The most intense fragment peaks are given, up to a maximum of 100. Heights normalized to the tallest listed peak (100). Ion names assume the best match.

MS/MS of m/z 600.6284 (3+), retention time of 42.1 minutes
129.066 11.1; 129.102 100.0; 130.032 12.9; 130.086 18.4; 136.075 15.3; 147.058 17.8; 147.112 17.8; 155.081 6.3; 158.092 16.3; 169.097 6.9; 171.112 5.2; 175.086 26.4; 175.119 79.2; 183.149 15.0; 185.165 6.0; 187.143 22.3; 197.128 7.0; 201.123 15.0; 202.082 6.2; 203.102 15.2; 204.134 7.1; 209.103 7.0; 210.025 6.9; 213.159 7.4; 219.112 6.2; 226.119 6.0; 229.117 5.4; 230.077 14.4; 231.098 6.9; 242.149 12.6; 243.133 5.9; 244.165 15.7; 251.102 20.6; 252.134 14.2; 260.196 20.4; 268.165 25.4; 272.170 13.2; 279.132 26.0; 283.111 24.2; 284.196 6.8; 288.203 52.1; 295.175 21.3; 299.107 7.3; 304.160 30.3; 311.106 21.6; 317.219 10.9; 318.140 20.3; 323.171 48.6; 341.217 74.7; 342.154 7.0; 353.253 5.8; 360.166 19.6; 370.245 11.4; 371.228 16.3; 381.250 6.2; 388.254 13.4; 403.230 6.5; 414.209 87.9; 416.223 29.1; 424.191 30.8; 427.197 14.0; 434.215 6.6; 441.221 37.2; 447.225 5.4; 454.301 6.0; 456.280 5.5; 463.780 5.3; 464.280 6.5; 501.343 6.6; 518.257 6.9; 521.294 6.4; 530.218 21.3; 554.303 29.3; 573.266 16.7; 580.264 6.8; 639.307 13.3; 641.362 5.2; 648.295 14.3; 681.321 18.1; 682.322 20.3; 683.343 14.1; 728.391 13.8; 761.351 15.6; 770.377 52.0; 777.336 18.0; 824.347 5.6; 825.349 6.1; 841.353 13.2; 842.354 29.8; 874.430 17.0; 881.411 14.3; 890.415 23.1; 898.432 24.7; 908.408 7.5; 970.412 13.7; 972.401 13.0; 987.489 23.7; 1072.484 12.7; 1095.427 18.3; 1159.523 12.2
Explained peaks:
158.092	y1-NH3
175.119	y1
304.160	y2
424.191	y3-NH3
441.221	y3
456.280	b4
554.303	y4
580.264	y9++
641.362	b6
683.343	y5
728.391	b7
770.377	y6
881.411	y7-NH3
898.432	y7
1072.484	y8
1159.523	y9
Possible peptides:
1. KVLDANSC[+71.0371]QSELHER (confidence 0.90)
Formula: C73H122N24O27S | Monoisotopic mass: 1798.8632 Da | Error: +0.1 ppm | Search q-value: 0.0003 | Protein: Serine/threonine-protein kinase MARK2 (Mark2, Q05512) | Protein positions: 704-718 | Protein's organism: Mus musculus | Neutral mass: 1798.863 Da

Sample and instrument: Sample from Mus musculus. Sample conditions: strain: Pkd1 flox/flox; Pax8rtTA; TetOCre; material: primary kidney cell culture; extract: anti-Anks3 immunoprecipitate, 75 kDa gel band. Proteolysis was carried out with trypsin. The instrument was Q Exactive Plus.